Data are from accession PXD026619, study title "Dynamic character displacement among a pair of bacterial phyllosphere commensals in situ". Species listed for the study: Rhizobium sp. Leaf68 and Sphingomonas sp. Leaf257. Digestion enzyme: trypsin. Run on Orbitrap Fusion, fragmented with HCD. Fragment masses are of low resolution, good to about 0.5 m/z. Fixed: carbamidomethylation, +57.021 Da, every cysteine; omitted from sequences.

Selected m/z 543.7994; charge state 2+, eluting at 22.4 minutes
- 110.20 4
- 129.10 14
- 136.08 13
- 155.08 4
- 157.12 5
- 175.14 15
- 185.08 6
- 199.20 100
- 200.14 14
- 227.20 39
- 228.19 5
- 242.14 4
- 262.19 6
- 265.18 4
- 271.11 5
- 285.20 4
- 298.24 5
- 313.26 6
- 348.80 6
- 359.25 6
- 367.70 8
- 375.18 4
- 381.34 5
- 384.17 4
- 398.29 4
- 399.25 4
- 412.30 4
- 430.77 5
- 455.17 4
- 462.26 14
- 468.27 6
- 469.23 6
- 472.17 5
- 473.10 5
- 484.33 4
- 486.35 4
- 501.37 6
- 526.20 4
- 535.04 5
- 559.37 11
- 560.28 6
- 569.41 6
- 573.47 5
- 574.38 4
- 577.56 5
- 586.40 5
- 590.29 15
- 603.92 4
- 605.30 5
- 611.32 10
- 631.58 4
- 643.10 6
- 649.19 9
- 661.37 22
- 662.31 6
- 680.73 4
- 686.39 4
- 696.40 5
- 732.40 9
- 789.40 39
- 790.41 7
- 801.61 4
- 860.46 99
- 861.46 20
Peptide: LIAGAAQSAER (0.99)
PTMs: none | Chemical formula: C45H79N15O16 | Monoisotopic mass: 1085.5829 Da | Precursor mass error: +1.2 ppm | Explained intensity: 60% | Order not shown by the fragments: A9-E10
Labelled peaks: y1-18 at 157.12, y1 at 175.14, a2 at 199.20, b2 at 227.20, b3 at 298.24, y3 at 375.18, a5 at 398.29, y9(2+) at 430.77, y4 at 462.26, y5 at 590.29, y6 at 661.37, y6 iso1 at 662.31, y7 at 732.40, y8 at 789.40, y8 iso1 at 790.41, y9 at 860.46, y9 iso1 at 861.46